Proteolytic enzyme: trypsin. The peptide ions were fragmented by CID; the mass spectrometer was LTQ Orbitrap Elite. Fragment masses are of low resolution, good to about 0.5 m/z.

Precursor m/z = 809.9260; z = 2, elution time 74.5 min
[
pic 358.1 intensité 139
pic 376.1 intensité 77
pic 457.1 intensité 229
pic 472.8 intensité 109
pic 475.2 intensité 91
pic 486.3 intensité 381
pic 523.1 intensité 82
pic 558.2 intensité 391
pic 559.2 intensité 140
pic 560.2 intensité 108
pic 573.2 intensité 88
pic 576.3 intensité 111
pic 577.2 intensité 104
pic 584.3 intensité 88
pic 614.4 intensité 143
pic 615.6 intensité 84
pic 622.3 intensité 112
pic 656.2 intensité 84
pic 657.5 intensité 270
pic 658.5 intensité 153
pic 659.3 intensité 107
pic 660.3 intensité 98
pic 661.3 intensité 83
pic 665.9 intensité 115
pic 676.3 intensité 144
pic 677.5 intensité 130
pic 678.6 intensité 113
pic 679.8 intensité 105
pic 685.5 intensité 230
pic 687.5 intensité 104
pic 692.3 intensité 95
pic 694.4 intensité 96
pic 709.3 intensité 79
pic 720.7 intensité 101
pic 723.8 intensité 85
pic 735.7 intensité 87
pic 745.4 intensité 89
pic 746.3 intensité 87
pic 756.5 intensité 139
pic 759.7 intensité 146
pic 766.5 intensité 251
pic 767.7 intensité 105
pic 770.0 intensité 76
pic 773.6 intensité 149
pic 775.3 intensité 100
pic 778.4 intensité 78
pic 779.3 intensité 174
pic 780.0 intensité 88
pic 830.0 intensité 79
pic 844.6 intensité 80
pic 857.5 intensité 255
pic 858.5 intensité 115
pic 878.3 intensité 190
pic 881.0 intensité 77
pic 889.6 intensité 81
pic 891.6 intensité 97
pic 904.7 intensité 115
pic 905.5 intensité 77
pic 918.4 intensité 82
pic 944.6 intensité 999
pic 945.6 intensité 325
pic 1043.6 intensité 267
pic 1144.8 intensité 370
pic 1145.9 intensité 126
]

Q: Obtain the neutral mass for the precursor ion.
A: From (m/z − 1.00728) × 2 we get 1617.837 Da.

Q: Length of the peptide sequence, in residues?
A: Its length is 15 residues.

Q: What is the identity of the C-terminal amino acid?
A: R = arginine.

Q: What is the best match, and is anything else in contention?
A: (+42.01)-MDSVTVSTAAKPTLR - secure

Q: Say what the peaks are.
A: y9 (944.6) | b5-18 (558.2) | y4 (486.3) | y11 (1144.8) | y9 M+1 (945.6) | y10 (1043.6) | y8 (857.5) | y6 (685.5) | b4-18 (457.1) | y5 (614.4) | b5-18 M+1 (559.2) | b3-18 (358.1) | y7 (756.5) | y11 M+1 (1145.9) | y13^2+ (665.9) | y8 M+1 (858.5) | b5 (576.3) | y9^2+ (472.8) | b4 (475.2) | b3 (376.1)

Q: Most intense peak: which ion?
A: m/z: 944.6 | Ion: y9 | Description: the last 9 residues (STAAKPTLR), charge 1+

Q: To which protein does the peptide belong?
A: NAD(P)H dehydrogenase (quinone) (LOC123057941, A0A3B6EDL2, Triticum aestivum), residues 1 to 15.

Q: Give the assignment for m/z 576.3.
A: That's b5 at m/z 576.3, in other words the first 5 residues (MDSVT), charge 1+.